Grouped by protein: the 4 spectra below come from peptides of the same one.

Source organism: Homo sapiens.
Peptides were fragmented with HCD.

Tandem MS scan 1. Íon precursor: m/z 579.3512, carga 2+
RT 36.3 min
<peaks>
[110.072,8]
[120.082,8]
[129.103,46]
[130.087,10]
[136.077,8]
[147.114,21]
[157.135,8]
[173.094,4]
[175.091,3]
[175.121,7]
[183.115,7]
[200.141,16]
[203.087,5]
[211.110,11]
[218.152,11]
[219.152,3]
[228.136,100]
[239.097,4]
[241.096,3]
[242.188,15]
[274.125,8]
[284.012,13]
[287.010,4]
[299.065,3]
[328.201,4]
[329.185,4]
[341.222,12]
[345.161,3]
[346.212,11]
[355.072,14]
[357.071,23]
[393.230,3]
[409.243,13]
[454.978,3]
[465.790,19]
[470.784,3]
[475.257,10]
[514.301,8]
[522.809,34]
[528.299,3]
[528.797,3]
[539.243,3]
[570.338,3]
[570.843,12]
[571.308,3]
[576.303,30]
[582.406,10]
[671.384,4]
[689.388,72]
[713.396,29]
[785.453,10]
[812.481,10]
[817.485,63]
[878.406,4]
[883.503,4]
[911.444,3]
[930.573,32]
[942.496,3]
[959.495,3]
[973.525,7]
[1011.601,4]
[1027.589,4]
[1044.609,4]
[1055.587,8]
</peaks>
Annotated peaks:
- y1 +K, 147.114
- y2 +A, 218.152
- y3 +Q, 346.212
- y4 +E, 475.257
- y5 +T, 576.303
- y6 +L, 689.388
- y7 +K, 817.485
- y7^2+, 409.243
- y8 +I, 930.573
- y8^2+, 465.790
- y9 +N, 1044.609
- y9^2+, 522.809
- b2 +IN, 228.136
- b3 +I, 341.222
- b5 +KL, 582.406
- b7 +TE, 812.481
- b8^2+ +Q, 470.784
- b9 +A, 1011.601
- y1-H2O, 129.103
- y1-NH3, 130.087
- y3-H2O, 328.201
- y3-NH3, 329.185
- y6-H2O, 671.384
- y9-NH3, 1027.589
- y9-NH3^2+, 514.301
- b2-NH3, 211.110
- a2, 200.141
- prec-H2O^2+, 570.338
- prec-NH3^2+, 570.843
- internal IK, 242.188
Peptide candidates:
* INIKLTEQAK - very strong, 99%

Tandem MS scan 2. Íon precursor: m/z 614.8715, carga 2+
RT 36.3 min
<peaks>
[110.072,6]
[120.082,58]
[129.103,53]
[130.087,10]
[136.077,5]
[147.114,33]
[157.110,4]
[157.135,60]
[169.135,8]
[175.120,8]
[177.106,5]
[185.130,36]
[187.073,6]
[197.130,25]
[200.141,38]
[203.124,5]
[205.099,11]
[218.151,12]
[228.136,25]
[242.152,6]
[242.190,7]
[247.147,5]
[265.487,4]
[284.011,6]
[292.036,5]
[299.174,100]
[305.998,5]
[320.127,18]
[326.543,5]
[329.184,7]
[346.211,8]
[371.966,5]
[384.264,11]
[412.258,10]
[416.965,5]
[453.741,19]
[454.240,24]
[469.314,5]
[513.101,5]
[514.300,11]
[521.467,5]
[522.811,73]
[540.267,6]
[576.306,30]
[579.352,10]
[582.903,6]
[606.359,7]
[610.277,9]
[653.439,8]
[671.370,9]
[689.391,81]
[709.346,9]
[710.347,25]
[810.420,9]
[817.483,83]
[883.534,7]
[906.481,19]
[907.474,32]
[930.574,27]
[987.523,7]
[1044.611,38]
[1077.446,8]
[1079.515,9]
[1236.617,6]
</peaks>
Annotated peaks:
- y1 +K, 147.114
- y2 +A, 218.151
- y3 +Q, 346.211
- y5 +TE, 576.306
- y6 +L, 689.391
- y7 +K, 817.483
- y8 +I, 930.574
- y9 +N, 1044.611
- y9^2+, 522.811
- y10^2+ +I, 579.352
- b2 +AI, 185.130
- b3 +N, 299.174
- b4 +I, 412.258
- b6 +KL, 653.439
- b8 +TE, 883.534
- y1-H2O, 129.103
- y1-NH3, 130.087
- y2-H2O, 200.141
- y3-NH3, 329.184
- y9-NH3^2+, 514.300
- a2, 157.135
- a4, 384.264
- prec-NH3^2+, 606.359
- internal IN, 228.136
- internal IK, 242.190
- internal INIK, 469.314
Peptide candidates:
* AINIKLTEQAK - very strong, 99%

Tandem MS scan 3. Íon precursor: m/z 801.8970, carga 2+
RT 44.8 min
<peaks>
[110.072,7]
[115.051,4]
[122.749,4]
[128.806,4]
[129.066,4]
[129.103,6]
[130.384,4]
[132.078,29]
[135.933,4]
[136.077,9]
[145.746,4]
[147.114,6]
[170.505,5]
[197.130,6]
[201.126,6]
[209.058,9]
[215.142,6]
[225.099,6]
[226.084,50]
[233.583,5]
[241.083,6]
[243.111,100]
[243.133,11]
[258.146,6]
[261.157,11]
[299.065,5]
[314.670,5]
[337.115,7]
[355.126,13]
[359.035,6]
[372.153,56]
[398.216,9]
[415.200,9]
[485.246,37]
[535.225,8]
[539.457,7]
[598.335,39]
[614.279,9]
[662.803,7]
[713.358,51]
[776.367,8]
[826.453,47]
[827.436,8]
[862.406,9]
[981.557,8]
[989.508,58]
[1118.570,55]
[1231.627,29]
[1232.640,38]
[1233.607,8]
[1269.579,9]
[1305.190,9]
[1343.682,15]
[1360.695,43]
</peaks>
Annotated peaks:
- y1 +K, 147.114
- y2 +N, 261.157
- y3 +H, 398.216
- y4 +S, 485.246
- y5 +L, 598.335
- y6 +D, 713.358
- y7 +L, 826.453
- y8 +Y, 989.508
- y9 +E, 1118.570
- y10 +L, 1231.627
- y11 +E, 1360.695
- b2 +NQ, 243.111
- b3 +E, 372.153
- b5 +LE, 614.279
- y1-H2O, 129.103
- b2-H2O, 225.099
- b2-NH3, 226.084
- b3-NH3, 355.126
- b11-H2O^2+, 662.803
- internal LS, 201.126
- internal EL-CO, 215.142
- internal EL, 243.133
- H immonium, 110.072
- Y immonium, 136.077
- y10 M+1, 1232.640
Peptide candidates:
* NQELEYLDLSHNK - very strong, 99%

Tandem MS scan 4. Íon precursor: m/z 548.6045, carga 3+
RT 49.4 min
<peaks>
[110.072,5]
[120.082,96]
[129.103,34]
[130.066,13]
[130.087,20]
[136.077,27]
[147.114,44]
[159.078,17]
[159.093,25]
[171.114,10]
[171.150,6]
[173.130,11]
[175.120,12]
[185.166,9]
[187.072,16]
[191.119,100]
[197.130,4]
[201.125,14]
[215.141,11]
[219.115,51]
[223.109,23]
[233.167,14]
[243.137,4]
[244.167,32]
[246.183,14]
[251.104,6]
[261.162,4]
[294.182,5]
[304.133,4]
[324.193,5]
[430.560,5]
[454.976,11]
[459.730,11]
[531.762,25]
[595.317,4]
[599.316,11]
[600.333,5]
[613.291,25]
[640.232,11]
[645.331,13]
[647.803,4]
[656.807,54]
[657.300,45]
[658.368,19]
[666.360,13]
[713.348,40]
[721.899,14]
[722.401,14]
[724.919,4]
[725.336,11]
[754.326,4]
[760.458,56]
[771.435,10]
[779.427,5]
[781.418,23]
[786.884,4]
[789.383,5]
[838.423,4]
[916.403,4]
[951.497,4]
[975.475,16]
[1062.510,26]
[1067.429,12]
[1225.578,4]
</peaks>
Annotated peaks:
- y1 +K, 147.114
- y2 +V, 246.183
- y5 +SFW, 666.360
- y7^2+ +HD, 459.730
- y8 +G, 975.475
- y9 +S, 1062.510
- y9^2+, 531.762
- y10 +Y, 1225.578
- y10^2+, 613.291
- y11^2+ +S, 656.807
- y12^2+ +I, 713.348
- y13^2+ +F, 786.884
- b2 +AF, 219.115
- y1-H2O, 129.103
- y1-NH3, 130.087
- y11-H2O^2+, 647.803
- a2, 191.119
- internal IS-CO, 173.130
- internal IS, 201.125
- internal SY-CO, 223.109
- internal FI-CO, 233.167
- internal SY, 251.104
- internal FI, 261.162
- H immonium, 110.072
- F immonium, 120.082
- Y immonium, 136.077
- W immonium, 159.093
Peptide candidates:
* AFISYSGHDSFWVK - very strong, 99%

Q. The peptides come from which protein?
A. Toll-like receptor 1 (TLR1, Q15399).

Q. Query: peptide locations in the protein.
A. NQELEYLDLSHNK (92-104), AFISYSGHDSFWVK (639-652), AINIKLTEQAK (775-785), INIKLTEQAK (776-785).

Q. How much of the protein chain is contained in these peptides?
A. Together they cover 38 out of 786 residues (5%).